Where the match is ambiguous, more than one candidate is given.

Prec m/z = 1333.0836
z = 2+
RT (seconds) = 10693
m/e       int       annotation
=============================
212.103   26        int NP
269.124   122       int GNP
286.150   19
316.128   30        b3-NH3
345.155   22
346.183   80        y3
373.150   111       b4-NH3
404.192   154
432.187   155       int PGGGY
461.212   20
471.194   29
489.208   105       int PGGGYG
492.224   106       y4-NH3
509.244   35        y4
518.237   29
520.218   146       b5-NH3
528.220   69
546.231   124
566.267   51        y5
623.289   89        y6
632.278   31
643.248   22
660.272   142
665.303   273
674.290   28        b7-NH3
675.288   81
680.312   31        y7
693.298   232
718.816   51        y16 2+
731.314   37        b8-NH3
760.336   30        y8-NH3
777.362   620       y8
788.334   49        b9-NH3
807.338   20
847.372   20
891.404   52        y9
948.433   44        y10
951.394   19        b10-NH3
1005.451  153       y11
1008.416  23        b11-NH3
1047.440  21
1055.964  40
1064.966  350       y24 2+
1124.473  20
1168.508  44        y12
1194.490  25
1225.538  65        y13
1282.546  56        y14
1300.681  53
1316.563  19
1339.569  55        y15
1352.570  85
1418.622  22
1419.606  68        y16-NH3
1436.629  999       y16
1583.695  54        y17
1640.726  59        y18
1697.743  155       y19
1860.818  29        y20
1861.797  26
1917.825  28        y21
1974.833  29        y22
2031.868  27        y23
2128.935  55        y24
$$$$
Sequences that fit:
  QFGGFPGGGYGGFPGGGYGGNPGGGYGNR (confident, 99%)
PTMs: none | Theoretical neutral mass: 2664.1530 Da | Bonds covered: 22 of 28 | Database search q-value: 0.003 | Organism: Arabidopsis thaliana | Peptide ends: one end was not made by the enzyme

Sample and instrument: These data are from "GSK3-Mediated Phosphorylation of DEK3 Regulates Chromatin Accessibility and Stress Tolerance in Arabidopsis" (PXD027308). The sample originates from Arabidopsis thaliana. Recorded for this sample: material: seedling nuclei; time: 10 days old; genotype: DEK3 T313D-GFP (phospho-mimic); treatment: GFP immunoprecipitation; extract: anti-GFP pull-down of cross-linked nuclear extract. The digesting enzyme was trypsin. Instrument: Q Exactive (fragmentation by HCD).